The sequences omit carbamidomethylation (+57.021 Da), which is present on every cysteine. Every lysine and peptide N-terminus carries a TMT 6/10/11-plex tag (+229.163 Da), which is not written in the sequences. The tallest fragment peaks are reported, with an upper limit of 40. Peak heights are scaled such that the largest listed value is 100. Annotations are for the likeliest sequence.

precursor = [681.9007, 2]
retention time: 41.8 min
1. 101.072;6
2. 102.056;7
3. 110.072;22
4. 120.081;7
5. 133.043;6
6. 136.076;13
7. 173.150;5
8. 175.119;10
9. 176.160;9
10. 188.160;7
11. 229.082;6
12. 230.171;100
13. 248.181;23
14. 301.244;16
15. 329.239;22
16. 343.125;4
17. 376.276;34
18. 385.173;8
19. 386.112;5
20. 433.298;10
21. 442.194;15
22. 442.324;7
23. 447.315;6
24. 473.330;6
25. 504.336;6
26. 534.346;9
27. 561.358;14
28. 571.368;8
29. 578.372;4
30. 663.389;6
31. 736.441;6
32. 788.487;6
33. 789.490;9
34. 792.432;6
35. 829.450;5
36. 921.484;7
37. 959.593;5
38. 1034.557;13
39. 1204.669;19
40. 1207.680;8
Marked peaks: [(102.056, "immonium E"), (230.171, "cleaved tag"), (301.244, "a1"), (329.239, "b1"), (376.276, "y1"), (433.298, "y2"), (442.324, "b2"), (534.346, "y3"), (571.368, "b3"), (663.389, "y4"), (792.432, "y5"), (829.450, "b5"), (1034.557, "y7")]
Candidates:
  VLEEETGK, near certain, 99%
Error: +4.4 ppm; Share of listed intensity explained: 50%; Organism: Oreochromis niloticus; Observed mass: 1361.787 Da; Order not fixed by the main ion series: none

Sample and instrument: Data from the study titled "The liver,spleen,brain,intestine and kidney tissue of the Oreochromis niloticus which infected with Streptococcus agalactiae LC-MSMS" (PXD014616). The material is from Oreochromis niloticus niloticus. Experimental condition: fraction: 5. Proteins were digested with trypsin. Precursors were fragmented using HCD; instrument: Q Exactive.